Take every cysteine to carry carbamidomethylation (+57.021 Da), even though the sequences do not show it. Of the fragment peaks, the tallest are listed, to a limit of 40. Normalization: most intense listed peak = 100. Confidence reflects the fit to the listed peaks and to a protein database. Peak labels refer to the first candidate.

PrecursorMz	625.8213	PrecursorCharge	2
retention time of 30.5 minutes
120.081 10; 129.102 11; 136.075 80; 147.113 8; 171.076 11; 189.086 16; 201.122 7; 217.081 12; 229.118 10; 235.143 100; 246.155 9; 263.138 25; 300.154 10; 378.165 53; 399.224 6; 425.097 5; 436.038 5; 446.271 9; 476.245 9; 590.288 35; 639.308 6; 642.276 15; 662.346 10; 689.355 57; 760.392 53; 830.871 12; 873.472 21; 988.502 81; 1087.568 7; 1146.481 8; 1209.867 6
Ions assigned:
136.075  immonium Y
201.122  internal DL-CO
229.118  internal DL
235.143  a2+
246.155  y2+
263.138  b2+
300.154  internal DLA
378.165  b3+
399.224  internal VDLA
476.245  y4+
590.288  y5+
689.355  y6+
760.392  y7+
873.472  y8+
988.502  y9+
1087.568  y10+
Possible peptides:
1. YVDLAVNTEAR [very high]
Chemical formula: C54H87N15O19
Matched intensity: 79%
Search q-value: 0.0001
Protein match: Lysylphosphatidylglycerol biosynthesis bifunctional protein LysX (lysX, A0QYV1)
Position in protein: 767-777
Organism: Mycolicibacterium smegmatis
Measured neutral mass: 1249.628 Da
Order not fixed by the main ion series: T8-E9, A10-R11

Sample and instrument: Taxon: Mycolicibacterium smegmatis. Sample conditions: material: cells; genotype: ApeB-FLAG; treatment: anhydrotetracycline induction; dose: 10 ng/mL anhydrotetracycline; time: stationary phase (24 h); medium: Middlebrook 7H9 with 0.2% glycerol and 0.05% Tween 80; extract: anti-FLAG immunoprecipitation eluate. Protease: trypsin. Instrument: Orbitrap Fusion Lumos (fragmentation by HCD).